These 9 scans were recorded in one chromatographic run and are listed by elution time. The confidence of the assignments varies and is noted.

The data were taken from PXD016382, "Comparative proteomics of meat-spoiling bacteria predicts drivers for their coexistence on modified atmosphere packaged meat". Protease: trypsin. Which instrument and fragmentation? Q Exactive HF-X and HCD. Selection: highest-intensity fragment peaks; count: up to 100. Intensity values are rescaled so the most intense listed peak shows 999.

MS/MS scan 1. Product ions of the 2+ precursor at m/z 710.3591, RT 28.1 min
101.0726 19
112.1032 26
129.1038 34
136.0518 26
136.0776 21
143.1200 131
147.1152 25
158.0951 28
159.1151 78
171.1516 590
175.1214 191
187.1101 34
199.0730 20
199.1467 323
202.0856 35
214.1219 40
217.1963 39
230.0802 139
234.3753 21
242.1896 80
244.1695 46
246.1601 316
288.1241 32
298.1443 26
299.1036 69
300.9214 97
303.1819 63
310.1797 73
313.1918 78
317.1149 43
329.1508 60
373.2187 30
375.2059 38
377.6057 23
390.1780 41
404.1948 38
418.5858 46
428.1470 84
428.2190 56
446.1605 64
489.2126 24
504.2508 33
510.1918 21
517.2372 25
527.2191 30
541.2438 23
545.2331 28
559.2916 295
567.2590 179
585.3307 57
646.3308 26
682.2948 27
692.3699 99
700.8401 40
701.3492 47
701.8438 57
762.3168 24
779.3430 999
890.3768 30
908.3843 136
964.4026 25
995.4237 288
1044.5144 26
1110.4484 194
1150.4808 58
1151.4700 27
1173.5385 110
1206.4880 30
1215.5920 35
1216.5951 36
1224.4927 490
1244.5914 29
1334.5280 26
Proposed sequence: SVDSIQREEEAR isolated at M+1 [99%]
Matched peaks: 246.1601 y2 | 559.2916 y9^2 | 175.1214 y1 | 159.1151 a2 | 701.3492 p-NH3^2 | 375.2059 y3 | 1216.5951 a11 | 1215.5920 y10-NH3 | 187.1101 b2 | 504.2508 y4 | 1244.5914 b11 | 158.0951 y1-NH3 | 1044.5144 b9 | 101.0726 imm(Q)

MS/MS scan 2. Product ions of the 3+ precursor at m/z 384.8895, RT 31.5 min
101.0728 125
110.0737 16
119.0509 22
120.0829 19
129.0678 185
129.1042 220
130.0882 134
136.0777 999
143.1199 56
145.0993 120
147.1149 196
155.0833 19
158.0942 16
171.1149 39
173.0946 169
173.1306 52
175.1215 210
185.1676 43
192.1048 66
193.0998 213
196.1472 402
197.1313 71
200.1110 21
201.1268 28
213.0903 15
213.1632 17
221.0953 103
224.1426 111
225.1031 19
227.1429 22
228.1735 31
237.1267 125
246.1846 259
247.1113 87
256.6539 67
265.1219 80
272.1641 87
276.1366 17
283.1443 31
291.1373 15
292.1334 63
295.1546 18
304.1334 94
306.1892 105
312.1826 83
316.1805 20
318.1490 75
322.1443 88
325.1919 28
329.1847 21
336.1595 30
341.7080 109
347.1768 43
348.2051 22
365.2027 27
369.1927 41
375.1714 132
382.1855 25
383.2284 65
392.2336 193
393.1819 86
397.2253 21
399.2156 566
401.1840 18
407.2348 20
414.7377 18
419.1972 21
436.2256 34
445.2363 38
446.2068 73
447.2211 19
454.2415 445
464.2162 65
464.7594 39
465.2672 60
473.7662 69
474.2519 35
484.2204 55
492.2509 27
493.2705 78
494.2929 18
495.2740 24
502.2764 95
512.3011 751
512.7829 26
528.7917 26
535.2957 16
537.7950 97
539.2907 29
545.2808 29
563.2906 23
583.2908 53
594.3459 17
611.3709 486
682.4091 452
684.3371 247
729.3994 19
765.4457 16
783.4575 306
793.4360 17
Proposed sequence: QIT[Dehydrated]VDRPDVK [30%]
Matched peaks: 454.2415 b8^2 | 246.1846 y2 | 129.1042 y1-H2O | 147.1149 y1 | 130.0882 y1-NH3 | 101.0728 a1 | 224.1426 b2-H2O | 445.2363 b8-H2O^2 | 228.1735 y2-H2O | 539.2907 b5 | 325.1919 b3 | 365.2027 y6^2 | 407.2348 b4-NH3 | 729.3994 y6 | 414.7377 y7^2

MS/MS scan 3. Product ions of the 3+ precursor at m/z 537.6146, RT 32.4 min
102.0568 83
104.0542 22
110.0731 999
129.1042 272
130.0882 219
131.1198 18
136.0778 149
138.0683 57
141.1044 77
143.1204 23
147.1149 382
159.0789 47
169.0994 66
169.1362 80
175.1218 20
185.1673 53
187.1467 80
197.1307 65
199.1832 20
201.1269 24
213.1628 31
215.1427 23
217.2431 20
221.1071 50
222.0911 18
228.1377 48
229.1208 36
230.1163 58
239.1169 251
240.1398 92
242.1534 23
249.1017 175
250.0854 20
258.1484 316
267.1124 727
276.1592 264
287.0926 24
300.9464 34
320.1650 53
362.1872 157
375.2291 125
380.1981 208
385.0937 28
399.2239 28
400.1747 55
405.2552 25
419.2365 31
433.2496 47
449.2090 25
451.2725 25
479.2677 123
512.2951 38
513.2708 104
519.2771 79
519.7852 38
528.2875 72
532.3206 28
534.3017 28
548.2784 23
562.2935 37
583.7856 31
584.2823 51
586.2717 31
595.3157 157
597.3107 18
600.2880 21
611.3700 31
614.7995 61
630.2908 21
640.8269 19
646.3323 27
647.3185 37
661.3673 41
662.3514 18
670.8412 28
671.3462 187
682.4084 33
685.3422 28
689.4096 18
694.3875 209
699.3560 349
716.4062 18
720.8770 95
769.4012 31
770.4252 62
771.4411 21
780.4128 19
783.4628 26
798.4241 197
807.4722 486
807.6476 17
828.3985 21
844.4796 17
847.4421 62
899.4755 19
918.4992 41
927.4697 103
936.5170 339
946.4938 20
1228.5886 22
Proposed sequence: QTTLRN[Deamidated]EQSYLEK [85%]; else QTTLRNEQ[Deamidated]SYLEK [15%]
Matched peaks (top candidate): 147.1149 y1 | 258.1484 y2-H2O | 129.1042 y1-H2O | 276.1592 y2 | 130.0882 y1-NH3 | 136.0778 imm(Y) | 102.0568 imm(E) | 230.1163 b2 | 320.1650 y5^2 | 584.2823 y9^2 | 534.3017 y4-H2O | 640.8269 y10^2

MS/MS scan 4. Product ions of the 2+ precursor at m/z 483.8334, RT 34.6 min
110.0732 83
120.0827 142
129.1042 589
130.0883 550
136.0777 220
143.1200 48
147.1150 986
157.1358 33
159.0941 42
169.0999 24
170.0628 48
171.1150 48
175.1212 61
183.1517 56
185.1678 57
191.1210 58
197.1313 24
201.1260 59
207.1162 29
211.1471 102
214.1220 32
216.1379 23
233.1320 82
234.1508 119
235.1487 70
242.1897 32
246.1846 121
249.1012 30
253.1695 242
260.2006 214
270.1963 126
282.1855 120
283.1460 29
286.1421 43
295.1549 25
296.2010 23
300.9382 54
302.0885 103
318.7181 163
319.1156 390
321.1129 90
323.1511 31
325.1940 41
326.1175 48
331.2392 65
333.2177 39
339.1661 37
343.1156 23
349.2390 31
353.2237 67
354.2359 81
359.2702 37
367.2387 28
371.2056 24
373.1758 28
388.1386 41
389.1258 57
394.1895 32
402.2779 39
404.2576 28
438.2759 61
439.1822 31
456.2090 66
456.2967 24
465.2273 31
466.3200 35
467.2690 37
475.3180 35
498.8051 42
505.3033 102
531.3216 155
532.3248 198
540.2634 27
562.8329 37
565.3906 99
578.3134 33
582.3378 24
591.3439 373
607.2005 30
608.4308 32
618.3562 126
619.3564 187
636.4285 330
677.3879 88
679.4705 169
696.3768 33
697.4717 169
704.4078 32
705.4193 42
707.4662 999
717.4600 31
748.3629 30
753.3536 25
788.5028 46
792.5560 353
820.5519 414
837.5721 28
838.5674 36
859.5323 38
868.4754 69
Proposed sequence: IRPVVAAIK [99%]
Matched peaks: 707.4662 b7 | 147.1150 y1 | 129.1042 y1-H2O | 130.0883 y1-NH3 | 820.5519 b8 | 792.5560 a8 | 636.4285 b6 | 253.1695 b2-NH3 | 260.2006 y2 | 679.4705 a7 | 697.4717 y7 | 318.7181 b6^2 | 270.1963 b2 | 565.3906 b5 | 354.2359 b7^2 | 331.2392 y3 | 438.2759 internal PVVAA | 143.1200 internal VA-CO | 171.1150 internal VA | 402.2779 y4 | 475.3180 p-NH3^2 | 466.3200 b4 | 608.4308 a6 | 242.1897 y2-H2O | 349.2390 y7^2 | 367.2387 internal PVVA | 197.1313 internal PV | 296.2010 internal PVV

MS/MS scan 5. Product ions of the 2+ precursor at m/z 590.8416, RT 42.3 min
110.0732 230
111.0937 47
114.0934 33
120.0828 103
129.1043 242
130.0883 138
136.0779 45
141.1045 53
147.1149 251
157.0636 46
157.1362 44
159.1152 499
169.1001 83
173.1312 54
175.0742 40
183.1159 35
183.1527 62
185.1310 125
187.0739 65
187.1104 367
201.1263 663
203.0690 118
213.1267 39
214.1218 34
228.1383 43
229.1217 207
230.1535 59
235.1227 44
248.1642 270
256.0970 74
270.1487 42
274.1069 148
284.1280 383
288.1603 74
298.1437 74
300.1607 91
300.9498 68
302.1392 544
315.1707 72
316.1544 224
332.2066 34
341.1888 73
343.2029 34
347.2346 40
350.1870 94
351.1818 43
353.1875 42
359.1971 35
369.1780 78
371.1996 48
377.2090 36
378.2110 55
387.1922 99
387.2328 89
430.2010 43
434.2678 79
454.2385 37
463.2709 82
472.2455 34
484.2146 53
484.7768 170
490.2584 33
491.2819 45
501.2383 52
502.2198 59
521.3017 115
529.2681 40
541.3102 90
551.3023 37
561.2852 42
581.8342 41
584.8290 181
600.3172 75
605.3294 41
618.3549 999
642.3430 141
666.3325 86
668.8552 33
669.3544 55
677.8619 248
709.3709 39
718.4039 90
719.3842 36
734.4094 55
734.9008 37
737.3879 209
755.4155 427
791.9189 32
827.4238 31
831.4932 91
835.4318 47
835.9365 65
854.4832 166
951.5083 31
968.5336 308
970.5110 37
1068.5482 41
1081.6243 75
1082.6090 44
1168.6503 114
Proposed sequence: no peptide assigned

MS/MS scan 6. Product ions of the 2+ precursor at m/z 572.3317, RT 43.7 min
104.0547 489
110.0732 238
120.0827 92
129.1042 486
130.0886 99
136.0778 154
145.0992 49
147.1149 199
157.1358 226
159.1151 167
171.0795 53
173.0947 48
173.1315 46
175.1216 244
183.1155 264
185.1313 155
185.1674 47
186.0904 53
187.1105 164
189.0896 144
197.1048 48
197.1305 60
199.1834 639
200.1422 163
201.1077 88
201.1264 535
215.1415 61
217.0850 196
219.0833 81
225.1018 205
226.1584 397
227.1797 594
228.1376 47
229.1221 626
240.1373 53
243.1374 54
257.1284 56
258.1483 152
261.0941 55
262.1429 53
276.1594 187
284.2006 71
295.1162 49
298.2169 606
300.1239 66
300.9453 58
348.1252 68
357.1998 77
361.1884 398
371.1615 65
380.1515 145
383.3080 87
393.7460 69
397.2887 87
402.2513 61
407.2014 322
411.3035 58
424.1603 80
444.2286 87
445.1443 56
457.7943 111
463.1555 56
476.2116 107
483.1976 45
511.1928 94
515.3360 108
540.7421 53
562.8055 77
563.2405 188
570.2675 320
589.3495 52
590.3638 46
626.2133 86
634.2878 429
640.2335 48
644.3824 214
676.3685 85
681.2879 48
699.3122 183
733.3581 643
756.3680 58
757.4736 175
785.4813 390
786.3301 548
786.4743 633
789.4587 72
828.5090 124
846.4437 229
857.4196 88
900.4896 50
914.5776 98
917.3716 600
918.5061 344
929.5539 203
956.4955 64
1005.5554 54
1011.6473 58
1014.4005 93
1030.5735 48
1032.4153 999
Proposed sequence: ILAIVASN[Deamidated]GER [99%]
Matched peaks: 733.3581 y7 | 199.1834 a2 | 298.2169 b3 | 227.1797 b2 | 634.2878 y6 | 361.1884 y3 | 175.1216 y1 | 846.4437 y8 | 258.1483 internal VAS | 476.2116 y4 | 383.3080 a4 | 397.2887 internal LAIV | 284.2006 internal AIV | 411.3035 b4 | 240.1373 internal VAS-H2O | 1030.5735 y10

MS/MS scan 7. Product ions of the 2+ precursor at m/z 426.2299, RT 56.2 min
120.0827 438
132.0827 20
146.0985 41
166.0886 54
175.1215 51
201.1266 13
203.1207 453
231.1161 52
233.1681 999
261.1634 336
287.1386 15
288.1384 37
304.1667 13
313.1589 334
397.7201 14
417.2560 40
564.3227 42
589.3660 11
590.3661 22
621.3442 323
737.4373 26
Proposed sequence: [Delta:H(2)C(2)]-GFGFIER [70%]
Matched peaks: 233.1681 internal FI-CO | 203.1207 a2 | 120.0827 imm(F) | 261.1634 internal FI | 621.3442 y5 | 231.1161 b2 | 175.1215 y1 | 564.3227 y4 | 417.2560 y3 | 288.1384 b3 | 287.1386 y2-NH3 | 304.1667 y2

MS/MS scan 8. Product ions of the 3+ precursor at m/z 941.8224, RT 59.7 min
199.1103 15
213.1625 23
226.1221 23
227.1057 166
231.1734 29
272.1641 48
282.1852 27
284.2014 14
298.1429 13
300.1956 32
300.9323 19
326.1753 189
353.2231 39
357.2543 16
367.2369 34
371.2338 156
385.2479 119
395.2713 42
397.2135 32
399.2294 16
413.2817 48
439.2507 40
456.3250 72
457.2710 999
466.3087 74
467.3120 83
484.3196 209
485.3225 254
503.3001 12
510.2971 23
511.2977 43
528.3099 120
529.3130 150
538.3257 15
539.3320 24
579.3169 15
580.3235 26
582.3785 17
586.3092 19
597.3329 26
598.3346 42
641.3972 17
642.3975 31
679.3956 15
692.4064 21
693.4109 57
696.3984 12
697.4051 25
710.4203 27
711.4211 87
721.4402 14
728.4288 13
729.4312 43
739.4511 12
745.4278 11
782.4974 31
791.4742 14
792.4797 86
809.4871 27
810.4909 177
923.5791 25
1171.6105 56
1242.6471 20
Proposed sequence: ATLPQPWDNISEQVAPDDVLEGTVAR isolated at M+2 [60%]
Matched peaks: 1171.6105 y11 | 511.2977 b5 | 1242.6471 y12 | 586.3092 y11^2 | 503.3001 y5 | 745.4278 y7

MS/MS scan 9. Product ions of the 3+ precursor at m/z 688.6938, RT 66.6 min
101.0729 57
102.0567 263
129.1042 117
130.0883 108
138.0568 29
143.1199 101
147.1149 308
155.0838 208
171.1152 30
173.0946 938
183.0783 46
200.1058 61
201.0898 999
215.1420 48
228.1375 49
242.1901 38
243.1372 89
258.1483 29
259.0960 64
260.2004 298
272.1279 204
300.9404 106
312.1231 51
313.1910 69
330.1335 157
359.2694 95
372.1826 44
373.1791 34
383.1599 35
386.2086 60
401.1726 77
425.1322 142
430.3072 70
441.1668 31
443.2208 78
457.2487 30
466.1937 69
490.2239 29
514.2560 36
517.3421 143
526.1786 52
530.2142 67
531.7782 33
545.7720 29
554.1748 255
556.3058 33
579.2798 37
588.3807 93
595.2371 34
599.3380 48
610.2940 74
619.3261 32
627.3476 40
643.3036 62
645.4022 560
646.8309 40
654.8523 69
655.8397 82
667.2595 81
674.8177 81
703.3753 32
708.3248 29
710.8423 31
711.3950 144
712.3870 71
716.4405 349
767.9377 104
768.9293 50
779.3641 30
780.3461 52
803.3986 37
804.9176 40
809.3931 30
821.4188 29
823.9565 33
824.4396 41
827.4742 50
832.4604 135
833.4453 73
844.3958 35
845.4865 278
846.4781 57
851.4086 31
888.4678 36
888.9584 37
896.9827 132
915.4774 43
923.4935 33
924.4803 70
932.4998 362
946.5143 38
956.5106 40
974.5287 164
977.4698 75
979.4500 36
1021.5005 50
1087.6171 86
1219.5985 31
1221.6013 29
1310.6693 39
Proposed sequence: unidentified